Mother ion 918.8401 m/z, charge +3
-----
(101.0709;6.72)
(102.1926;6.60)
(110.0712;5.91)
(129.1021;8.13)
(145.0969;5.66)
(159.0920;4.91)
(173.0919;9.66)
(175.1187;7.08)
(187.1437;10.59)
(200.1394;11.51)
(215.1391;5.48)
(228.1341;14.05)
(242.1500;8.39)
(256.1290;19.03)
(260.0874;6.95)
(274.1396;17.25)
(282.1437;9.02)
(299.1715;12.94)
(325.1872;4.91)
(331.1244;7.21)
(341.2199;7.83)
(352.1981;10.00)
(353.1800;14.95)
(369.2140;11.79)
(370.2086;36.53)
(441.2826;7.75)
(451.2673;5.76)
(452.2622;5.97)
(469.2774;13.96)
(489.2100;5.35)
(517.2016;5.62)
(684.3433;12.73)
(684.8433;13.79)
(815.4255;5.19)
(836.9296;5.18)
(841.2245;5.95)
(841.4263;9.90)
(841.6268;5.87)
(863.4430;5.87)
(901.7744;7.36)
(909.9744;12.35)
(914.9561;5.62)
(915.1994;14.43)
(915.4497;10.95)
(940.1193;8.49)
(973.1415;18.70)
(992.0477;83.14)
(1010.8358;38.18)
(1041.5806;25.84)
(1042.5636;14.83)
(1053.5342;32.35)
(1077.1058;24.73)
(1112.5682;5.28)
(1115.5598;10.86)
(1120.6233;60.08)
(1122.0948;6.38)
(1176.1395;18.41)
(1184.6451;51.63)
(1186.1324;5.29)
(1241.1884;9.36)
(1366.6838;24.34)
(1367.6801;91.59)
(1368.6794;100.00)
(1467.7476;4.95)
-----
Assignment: TATIQSAVPLTEEERSLIQAKLEAR, probable, 90%
Mods: none; Molecular formula: C118H204N34O41; Calculated monoisotopic mass: 2753.4923 Da; Precursor error: +2.2 ppm; Bond coverage: 8 of 24; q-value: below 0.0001; Organism: Akkermansia muciniphila; Measured neutral mass: 2753.498 Da; Stretches of unproven order: T1-A2, P9-A24
Ions assigned: immonium Q at 101.0709, a2 at 145.0969, b2 at 173.0919, y1 at 175.1187, b3-H2O at 256.1290, b3 at 274.1396, b4-H2O at 369.2140, int. IQAK at 441.2826, y17 2+ at 992.0477, y18 2+ at 1041.5806, y19 2+ at 1077.1058, y20 2+ at 1120.6233, y21-NH3 2+ at 1176.1395, y21 2+ at 1184.6451, y22 2+ at 1241.1884
Likely interfering peptide: QVAAVPGTAFGASGEGFLR [z=2] - b2 at 228.1341, b3 at 299.1715, b4 at 370.2086, b5 at 469.2774, y14 at 1366.6838

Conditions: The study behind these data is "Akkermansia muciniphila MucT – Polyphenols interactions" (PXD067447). The sample was sourced from Akkermansia muciniphila ATCC BAA-835. The proteins were cleaved with trypsin. Peptides were fragmented with HCD and the spectra were recorded on Orbitrap Exploris 480.